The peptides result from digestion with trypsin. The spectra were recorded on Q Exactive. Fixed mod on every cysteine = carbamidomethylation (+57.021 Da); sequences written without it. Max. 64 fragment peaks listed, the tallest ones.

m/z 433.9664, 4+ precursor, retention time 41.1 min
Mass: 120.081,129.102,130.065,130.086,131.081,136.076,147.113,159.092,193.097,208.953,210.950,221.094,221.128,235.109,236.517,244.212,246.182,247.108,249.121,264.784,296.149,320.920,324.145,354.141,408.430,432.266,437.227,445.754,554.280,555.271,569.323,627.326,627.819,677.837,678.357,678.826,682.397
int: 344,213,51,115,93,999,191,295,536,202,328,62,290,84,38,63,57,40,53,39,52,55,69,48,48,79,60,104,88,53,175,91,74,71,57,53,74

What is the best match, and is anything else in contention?
ASGYTFTDHAIHWVK
Probability: 0.99

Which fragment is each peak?
y1 at 147.113, y2 at 246.182, y3 at 432.266, y4 at 569.323, y5 at 682.397, y7^2 at 445.754, y10^2 at 627.326, y11^2 at 677.837, y1-H2O at 129.102, y1-NH3 at 130.086, a2 at 131.081, int GY-CO at 193.097, int GY at 221.094, int HW-CO at 296.149, int HW at 324.145, int TDH at 354.141, int IHW at 437.227, imm F at 120.081, imm Y at 136.076, imm W at 159.092